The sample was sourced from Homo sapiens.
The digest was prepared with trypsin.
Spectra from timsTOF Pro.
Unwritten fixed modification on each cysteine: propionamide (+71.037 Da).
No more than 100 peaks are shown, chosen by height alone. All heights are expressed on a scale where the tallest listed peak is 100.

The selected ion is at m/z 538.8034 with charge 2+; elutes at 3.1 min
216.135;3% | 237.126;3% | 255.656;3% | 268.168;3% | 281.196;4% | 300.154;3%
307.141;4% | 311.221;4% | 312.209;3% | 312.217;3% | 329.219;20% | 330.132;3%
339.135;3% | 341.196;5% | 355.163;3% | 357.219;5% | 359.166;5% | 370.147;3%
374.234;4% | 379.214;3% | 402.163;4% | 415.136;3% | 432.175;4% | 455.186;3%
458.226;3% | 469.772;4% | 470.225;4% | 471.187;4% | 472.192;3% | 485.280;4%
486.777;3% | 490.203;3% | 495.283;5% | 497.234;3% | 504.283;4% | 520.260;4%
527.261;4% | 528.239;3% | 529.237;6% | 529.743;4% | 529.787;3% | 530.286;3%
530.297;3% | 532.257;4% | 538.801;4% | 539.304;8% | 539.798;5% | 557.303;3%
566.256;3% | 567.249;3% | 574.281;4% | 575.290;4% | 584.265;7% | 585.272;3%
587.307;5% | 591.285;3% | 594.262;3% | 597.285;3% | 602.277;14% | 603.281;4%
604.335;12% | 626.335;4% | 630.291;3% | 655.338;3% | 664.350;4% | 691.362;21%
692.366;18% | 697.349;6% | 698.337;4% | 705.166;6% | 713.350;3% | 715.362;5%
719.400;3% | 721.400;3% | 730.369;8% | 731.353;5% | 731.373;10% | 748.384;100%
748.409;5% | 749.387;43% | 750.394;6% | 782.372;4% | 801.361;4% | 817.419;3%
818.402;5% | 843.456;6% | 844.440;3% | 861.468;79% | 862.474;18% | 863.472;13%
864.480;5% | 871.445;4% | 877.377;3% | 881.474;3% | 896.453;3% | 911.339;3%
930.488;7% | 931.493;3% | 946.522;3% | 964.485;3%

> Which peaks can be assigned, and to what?
216.14,b2
329.22,b3
357.22,y3-17
374.23,y3
432.18,internal STEN
458.23,internal TENL
485.28,y4-18
486.78,y9-17(2+)
495.28,y9(2+)
529.79,prec-18(2+)
530.29,prec-18(2+) M+1
530.30,prec-17(2+)
538.80,prec(2+)
557.30,b6-17
587.31,y5-17
604.34,y5
691.36,y6
692.37,y6 M+1
730.37,y7-18
731.35,y7-17
748.38,y7
749.39,y7 M+1
750.39,y7 M+2
817.42,b8
843.46,y8-18
844.44,y8-17
861.47,y8
862.47,y8 M+1
863.47,y8 M+2
864.48,y8 M+3
930.49,b9
931.49,b9 M+1

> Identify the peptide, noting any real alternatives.
SKIGSTENLK
Estimated probability: 99%

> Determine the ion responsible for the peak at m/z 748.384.
m/z 748.384 is labelled y7, which refers to the last 7 residues (GSTENLK), charge 1+.